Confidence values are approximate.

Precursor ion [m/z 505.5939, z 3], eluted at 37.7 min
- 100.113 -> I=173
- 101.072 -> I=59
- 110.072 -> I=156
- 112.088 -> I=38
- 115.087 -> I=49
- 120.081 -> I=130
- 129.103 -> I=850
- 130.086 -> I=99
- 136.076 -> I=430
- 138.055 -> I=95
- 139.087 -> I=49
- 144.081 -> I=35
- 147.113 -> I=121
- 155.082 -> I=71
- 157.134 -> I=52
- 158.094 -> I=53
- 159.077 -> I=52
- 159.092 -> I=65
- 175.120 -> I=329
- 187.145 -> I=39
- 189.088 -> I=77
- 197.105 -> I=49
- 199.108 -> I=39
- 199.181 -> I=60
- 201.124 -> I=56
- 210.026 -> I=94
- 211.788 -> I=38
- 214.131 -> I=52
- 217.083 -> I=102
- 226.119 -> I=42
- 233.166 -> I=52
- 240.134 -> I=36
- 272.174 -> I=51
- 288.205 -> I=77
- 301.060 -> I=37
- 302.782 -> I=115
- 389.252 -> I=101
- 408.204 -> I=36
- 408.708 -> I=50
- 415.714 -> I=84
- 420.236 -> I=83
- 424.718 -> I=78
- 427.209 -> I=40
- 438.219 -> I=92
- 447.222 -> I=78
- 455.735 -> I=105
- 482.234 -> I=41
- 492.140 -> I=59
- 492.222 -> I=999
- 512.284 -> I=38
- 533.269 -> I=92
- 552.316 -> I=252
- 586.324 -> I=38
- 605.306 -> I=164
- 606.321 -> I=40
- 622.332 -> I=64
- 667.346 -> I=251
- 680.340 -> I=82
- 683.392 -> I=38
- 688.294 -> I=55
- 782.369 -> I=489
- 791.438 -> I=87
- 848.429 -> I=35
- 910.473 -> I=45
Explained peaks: {"y1 +R": 175.120, "y2 +L": 288.205, "y3 +T": 389.252, "y4 +Y": 552.316, "y5 +D": 667.346, "y6 +D": 782.369, "y7 +K": 910.473, "y7^2+": 455.735, "y8^2+ +I": 512.284, "b2 +GR": 214.131, "b4 +YD": 492.222, "b5 +I": 605.306, "b7 +KD": 848.429, "b7^2+": 424.718, "b8^2+ +D": 482.234, "y1-NH3": 158.094, "y7-NH3^2+": 447.222, "b2-NH3": 197.105, "b7-H2O^2+": 415.714, "R-NH3 immonium": 112.088, "Y immonium": 136.076}
Best candidate: GRYDIKDDYTLR (0.99)
PTMs: none
Molecular formula: C66H103N19O22
Mass error: +4.9 ppm
Explained intensity: 50%
Bond coverage: 9 of 11
Observed mass: 1513.760 Da
Stretches of unproven order: G1-R2, Y3-D4

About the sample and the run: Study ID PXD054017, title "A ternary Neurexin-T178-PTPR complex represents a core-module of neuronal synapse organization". Species listed for the study: Mus musculus and Rattus norvegicus. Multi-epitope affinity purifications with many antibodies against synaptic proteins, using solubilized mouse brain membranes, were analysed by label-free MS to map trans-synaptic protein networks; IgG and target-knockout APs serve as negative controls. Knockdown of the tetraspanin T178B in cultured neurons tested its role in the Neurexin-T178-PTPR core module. The enzyme used for digestion was trypsin. The experiment used HCD for fragmentation.